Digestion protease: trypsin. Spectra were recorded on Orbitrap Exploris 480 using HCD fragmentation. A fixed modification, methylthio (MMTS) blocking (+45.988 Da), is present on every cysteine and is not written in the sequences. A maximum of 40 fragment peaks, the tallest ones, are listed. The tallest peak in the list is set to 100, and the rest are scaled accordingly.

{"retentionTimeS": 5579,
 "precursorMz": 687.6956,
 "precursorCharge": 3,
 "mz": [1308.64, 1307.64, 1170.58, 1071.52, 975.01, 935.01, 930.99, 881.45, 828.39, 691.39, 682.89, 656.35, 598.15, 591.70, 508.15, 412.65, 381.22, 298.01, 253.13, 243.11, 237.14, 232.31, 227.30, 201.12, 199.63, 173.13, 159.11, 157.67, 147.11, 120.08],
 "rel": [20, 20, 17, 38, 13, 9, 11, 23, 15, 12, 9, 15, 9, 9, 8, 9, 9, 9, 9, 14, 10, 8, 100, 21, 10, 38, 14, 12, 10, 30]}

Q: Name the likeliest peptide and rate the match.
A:
* LSVNQLVHVSGVGDFQFSK, almost certain, 99%

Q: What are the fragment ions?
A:
a2	173.13
y10	1071.52
imm(F)	120.08
y16(2+)	881.45
b2	201.12
y12 isotope	1308.64
y12	1307.64
y11	1170.58
y7	828.39
y5	656.35
internal NQ	243.11
y17(2+)	930.99
internal VH	237.14
y1	147.11
y3	381.22